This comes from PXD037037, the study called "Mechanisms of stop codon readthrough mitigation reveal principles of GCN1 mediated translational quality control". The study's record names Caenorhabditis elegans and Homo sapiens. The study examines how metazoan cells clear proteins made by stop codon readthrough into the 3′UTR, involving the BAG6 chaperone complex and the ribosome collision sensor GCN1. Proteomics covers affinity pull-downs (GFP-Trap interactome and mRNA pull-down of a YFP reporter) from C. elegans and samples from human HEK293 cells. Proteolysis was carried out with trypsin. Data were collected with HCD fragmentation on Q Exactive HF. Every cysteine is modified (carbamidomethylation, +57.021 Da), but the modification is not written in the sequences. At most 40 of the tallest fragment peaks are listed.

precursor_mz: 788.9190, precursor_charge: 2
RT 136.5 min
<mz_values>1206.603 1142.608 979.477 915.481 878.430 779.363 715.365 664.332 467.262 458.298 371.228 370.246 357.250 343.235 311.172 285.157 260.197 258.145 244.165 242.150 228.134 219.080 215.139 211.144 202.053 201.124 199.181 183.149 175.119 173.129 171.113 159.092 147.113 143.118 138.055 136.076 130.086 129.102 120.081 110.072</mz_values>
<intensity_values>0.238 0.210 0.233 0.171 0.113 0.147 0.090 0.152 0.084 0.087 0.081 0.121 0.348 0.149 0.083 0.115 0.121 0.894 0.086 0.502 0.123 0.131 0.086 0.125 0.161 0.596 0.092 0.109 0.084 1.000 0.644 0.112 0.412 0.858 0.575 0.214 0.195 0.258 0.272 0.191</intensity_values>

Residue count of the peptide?
15 residues long.

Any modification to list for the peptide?
Yes, specifically oxidation on M11.

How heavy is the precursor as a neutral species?
With 1.00728 as the proton mass, (m/z − 1.00728) × 2 = 1575.823 Da.

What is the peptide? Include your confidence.
1. TVGIGGITVDM[Oxidation]EQIK - almost certain, 99%

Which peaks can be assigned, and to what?
173.129: a2
258.145: b3
143.118: internal-GI-CO
171.113: internal-GI
201.124: b2
242.150: internal-QI
147.113: y1
129.102: y1-H2O
1206.603: y11
979.477: y8
1142.608: y11-CH4SO
130.086: y1-NH3
915.481: y8-CH4SO
664.332: y5
343.235: a4
779.363: y6
228.134: internal-GIG
370.246: y3-H2O
260.197: y2
285.157: internal-GIGG
878.430: y7
715.365: y6-CH4SO
215.139: internal-IT
467.262: b6-H2O
371.228: b4